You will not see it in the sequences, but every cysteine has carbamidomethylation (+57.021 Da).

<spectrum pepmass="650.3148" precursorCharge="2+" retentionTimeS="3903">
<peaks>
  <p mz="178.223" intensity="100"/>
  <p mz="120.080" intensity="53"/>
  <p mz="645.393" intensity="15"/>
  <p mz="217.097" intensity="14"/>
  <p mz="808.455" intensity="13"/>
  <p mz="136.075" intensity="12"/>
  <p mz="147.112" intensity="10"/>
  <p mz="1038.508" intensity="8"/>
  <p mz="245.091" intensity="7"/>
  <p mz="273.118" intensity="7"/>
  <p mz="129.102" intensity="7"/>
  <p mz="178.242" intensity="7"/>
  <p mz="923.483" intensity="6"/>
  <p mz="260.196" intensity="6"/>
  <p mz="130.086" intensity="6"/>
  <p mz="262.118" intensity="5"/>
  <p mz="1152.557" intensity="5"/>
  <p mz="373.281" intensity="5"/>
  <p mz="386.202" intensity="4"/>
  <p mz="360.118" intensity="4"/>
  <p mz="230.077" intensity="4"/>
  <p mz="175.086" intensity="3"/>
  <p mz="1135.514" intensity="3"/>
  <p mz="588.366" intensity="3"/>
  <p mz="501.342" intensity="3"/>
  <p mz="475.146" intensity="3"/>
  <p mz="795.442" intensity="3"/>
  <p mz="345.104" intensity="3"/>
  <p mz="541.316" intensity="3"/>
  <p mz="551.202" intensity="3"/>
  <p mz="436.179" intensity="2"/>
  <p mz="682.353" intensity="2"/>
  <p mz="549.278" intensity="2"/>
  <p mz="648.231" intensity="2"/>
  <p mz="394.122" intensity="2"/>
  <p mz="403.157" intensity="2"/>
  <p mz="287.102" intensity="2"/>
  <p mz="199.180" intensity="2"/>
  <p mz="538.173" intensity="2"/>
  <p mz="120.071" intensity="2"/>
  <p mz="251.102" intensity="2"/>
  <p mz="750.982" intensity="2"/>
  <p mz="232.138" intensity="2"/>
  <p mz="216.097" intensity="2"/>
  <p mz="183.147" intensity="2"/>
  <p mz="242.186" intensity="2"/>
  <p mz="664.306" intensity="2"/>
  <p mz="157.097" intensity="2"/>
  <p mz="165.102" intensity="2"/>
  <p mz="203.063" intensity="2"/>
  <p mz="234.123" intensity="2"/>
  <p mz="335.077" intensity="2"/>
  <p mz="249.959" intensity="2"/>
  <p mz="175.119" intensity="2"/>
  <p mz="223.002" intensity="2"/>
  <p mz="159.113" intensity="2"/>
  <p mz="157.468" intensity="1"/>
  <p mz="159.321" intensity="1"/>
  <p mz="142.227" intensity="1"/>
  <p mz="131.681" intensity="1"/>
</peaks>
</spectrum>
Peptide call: FNDDYGSQILK
Confidence in the match: 99%
Not ruled out: -
PTMs: none; Formula: C58H86N14O20; Monoisotopic mass: 1298.6143 Da; Intensity explained: 52%; Bonds covered: 10 of 10; Protein's organism: Arabidopsis thaliana; Residues the ladder does not order: none
Fragment annotation:
ion	m/z
y_1+	147.112
y_2+	260.196
y_3+	373.281
y_4+	501.342
y_5+	588.366
y_6+	645.393
y_7+	808.455
y_8+	923.483
y_9+	1038.508
y_10+	1152.557
b_2+	262.118
y_1-H2O+	129.102
y_1-NH3+	130.086
y_2-H2O+	242.186
b_2-NH3+	245.091
b_3-NH3+	360.118
b_4-NH3+	475.146
a_2+	234.123
internal SQ	216.097
internal ND	230.077
internal GSQ	273.118
internal NDD	345.104
internal GSQI	386.202
internal DDY	394.122
internal YGSQ	436.179
immonium F	120.080
immonium Y	136.075

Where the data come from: The analysed material came from Arabidopsis thaliana. Sample details: strain: Col-0; method: IP-MS, 140 min gradient, Orbitrap. Proteins were digested with trypsin. Precursor fragmentation: HCD.